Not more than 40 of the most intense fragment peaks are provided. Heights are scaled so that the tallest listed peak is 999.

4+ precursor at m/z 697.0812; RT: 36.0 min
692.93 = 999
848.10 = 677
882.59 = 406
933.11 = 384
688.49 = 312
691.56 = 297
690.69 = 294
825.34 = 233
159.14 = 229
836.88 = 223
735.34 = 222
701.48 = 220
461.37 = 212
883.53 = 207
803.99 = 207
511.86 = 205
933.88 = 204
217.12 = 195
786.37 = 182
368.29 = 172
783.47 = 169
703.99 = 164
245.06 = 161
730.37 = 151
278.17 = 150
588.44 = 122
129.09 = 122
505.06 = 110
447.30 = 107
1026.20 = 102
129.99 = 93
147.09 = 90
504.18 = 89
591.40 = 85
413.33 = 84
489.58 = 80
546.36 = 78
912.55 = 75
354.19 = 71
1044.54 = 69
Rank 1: DEGKAPHWTSASLTEAAAHPHSPEMK
Confidence: almost certain, 99%
Next best: n/a
Mass error: +1.1 ppm
Share of listed intensity explained: 72%
Precursor neutral mass: 2784.296 Da
Fragment ions:
- y1, 147.09
- y2, 278.17
- y4, 504.18
- y5, 591.40
- y7, 825.34
- y11++, 588.44
- y17++, 882.59
- y18++, 933.11
- y19++, 1026.20
- y20+++, 730.37
- y22+++, 786.37
- y24+++, 848.10
- b2, 245.06
- b7, 735.34
- b7++, 368.29
- b8++, 461.37
- b9++, 511.86
- b13++, 690.69
- b18++, 912.55
- b24+++, 836.88
- y1-H2O, 129.09
- b10-H2O++, 546.36
- a2, 217.12
- y7++ or b4-NH3, 413.33
- precursor-H2O++++, 692.93
- immonium W, 159.14

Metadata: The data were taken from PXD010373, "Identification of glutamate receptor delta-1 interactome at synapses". The sample was obtained from Mus musculus. Sample conditions: strain: Swiss; material: brain synaptic membrane fraction; time: postnatal day 15; extract: immunoprecipitation, on-bead tryptic digest. Enzymatic digestion was performed using trypsin. The peptide ions were fragmented by HCD; the mass spectrometer was Orbitrap Fusion Lumos. Fragment tolerance: 0.5 m/z.